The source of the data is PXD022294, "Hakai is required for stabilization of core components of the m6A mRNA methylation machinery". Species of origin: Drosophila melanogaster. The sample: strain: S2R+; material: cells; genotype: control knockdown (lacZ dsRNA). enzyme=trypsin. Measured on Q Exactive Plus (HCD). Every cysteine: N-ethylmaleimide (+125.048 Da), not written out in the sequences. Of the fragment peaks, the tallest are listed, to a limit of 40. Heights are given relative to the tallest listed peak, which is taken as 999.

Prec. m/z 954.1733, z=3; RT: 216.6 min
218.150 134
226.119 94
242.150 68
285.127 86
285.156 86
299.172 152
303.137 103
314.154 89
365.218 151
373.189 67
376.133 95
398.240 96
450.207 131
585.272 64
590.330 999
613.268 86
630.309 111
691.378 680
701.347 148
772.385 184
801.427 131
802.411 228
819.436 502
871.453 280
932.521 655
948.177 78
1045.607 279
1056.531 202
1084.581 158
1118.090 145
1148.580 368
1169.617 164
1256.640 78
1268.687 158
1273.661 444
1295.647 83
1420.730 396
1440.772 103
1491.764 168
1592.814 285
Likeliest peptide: GKEDSLAAVGQLVTAFCILQTPQFAK
Assignment confidence: 0.99
Modifications: only the fixed ones; Calculated mass: 2859.4841 Da; Error: +4.9 ppm; Explained intensity: 84%
Peak annotations: y2 (218.150), PQ internal (226.119), QL internal (242.150), VGQ internal (285.156), GQL internal (299.172), y3 (365.218), PQF internal (373.189), FC internal (376.133), VGQL internal (398.240), y5 (590.330), b6 (630.309), y6 (691.378), b7 (701.347), b8 (772.385), y7-H2O (801.427), y7-NH3 (802.411), y7 (819.436), b9 (871.453), y8 (932.521), y9 (1045.607), b11 (1056.531), b12 (1169.617), y10-NH3 (1256.640), b13 (1268.687), y10 (1273.661), y11 (1420.730), b15 (1440.772), y12 (1491.764), y13 (1592.814)